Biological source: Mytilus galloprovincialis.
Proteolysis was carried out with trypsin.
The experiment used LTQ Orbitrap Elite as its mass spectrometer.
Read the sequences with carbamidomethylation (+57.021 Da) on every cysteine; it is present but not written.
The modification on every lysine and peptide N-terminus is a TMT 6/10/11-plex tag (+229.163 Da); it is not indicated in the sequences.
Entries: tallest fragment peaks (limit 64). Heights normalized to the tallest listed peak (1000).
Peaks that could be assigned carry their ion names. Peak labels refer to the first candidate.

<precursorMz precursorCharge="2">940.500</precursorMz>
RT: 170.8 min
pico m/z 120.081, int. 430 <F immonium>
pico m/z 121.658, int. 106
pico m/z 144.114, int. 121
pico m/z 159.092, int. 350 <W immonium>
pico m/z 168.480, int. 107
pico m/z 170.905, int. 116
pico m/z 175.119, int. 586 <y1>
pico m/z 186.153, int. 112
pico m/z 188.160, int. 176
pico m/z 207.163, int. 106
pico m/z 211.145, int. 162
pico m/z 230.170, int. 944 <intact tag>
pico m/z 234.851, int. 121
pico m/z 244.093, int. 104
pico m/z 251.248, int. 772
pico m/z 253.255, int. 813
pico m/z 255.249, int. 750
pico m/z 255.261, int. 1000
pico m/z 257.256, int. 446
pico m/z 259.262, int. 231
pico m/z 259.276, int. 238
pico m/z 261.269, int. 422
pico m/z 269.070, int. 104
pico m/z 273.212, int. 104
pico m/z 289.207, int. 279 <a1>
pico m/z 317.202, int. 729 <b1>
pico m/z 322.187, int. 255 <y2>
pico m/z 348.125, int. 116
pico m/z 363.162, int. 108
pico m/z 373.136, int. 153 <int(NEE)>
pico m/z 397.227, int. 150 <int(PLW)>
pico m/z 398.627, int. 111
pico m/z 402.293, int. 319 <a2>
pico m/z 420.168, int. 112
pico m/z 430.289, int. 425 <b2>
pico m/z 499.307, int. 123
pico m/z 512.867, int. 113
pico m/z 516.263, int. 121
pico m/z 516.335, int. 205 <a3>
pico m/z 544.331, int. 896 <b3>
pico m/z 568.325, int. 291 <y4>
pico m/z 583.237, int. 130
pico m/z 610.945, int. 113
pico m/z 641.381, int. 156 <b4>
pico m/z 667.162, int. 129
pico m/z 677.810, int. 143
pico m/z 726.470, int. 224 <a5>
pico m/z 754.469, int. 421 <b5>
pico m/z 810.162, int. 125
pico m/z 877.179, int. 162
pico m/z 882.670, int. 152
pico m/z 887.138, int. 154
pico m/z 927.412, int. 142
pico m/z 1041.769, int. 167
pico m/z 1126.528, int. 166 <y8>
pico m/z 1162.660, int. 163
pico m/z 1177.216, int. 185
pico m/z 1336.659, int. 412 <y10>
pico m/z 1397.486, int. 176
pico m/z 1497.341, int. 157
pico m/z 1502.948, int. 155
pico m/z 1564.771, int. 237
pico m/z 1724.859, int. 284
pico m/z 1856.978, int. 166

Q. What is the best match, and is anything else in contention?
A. SLNPLWNEEFVFR - confident, 99%

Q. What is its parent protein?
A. E3 ubiquitin-protein ligase (MGAL_10B043255, A0A8B6CWC4), residues 48 to 60.

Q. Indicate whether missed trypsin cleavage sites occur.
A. No, none.